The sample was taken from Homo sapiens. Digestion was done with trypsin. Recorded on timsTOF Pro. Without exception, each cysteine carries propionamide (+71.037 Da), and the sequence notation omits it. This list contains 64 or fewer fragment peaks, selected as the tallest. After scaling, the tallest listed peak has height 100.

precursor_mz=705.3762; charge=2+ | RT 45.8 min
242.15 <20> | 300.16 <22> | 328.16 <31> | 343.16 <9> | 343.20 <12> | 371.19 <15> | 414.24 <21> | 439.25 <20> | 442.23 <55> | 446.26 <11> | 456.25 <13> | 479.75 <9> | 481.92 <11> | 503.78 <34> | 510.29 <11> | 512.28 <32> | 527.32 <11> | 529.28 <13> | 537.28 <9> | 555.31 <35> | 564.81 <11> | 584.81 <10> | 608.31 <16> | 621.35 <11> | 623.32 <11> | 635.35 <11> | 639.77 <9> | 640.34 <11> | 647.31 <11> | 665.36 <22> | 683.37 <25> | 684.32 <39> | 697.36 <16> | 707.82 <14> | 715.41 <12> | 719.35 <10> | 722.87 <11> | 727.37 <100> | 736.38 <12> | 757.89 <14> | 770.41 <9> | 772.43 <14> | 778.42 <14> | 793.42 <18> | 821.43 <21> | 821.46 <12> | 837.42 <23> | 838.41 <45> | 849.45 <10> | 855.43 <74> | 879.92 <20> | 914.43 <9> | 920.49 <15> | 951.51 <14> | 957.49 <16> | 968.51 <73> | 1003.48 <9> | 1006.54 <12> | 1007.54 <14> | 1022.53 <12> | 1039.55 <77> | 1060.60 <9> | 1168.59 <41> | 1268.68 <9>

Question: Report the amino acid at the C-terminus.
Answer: The residue is threonine (T).

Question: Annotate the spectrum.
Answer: 328.16 [y(3)], 512.28 [y(5)], 640.34 [y(6)], 727.37 [y(7)], 855.43 [y(8)], 968.51 [y(9)], 1039.55 [y(10)], 1168.59 [y(11)], 584.81 [y(11)++], 242.15 [b(3)], 371.19 [b(4)], 442.23 [b(5)], 555.31 [b(6)], 683.37 [b(7)], 770.41 [b(8)], 623.32 [y(6)-NH3], 837.42 [y(8)-H2O], 838.41 [y(8)-NH3], 1022.53 [y(10)-NH3], 665.36 [b(7)-H2O], 343.20 [a(4)], 414.24 [a(5)], 527.32 [a(6)], 300.16 [internal AVE]

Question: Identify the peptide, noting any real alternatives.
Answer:
1. AAVEALQSQALHAT | 0.99

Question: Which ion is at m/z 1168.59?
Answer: m/z 1168.59 is labelled y(11), which refers to the last 11 residues (EALQSQALHAT), charge 1+.